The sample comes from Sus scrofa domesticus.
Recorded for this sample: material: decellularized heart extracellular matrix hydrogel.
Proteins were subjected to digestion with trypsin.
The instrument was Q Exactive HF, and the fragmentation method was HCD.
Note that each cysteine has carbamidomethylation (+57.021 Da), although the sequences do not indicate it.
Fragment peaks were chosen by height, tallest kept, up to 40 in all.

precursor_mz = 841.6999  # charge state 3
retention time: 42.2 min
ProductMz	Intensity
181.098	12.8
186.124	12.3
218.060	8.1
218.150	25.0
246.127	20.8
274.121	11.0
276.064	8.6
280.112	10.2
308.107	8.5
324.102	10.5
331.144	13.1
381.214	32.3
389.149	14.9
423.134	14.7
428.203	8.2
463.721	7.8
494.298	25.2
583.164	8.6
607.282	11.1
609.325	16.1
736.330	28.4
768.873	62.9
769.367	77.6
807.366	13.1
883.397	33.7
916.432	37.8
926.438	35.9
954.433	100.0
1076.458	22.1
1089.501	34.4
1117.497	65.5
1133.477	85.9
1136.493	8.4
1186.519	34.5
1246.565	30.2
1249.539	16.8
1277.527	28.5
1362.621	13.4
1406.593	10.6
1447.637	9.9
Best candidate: FTSRDEFAYCLGCFCDLYAK, 99%
Mods: only the fixed ones
Monoisotopic mass: 2522.0705 Da
Precursor error: +2.9 ppm
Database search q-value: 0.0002
Residues the ladder does not order: F1-D5, F14-C15, A19-K20
Assigned peaks: 218.150 = y(2) | 381.214 = y(3) | 494.298 = y(4) | 609.325 = y(5) | 916.432 = y(7) | 1076.458 = y(8) | 1133.477 = y(9) | 1246.565 = y(10) | 1406.593 = y(11) | 607.282 = b(5) | 736.330 = b(6) | 883.397 = b(7) | 954.433 = b(8) | 1117.497 = b(9) | 1277.527 = b(10) | 1447.637 = b(12) | 926.438 = a(8) | 1089.501 = a(9) | 1249.539 = a(10) | 218.060 = internal GC | 246.127 = internal CL-CO | 274.121 = internal CL | 276.064 = internal CD | 280.112 = internal CF-CO | 308.107 = internal CF | 324.102 = internal YC | 331.144 = internal CLG | 389.149 = internal CDL | 423.134 = internal FCD | 583.164 = internal CFCD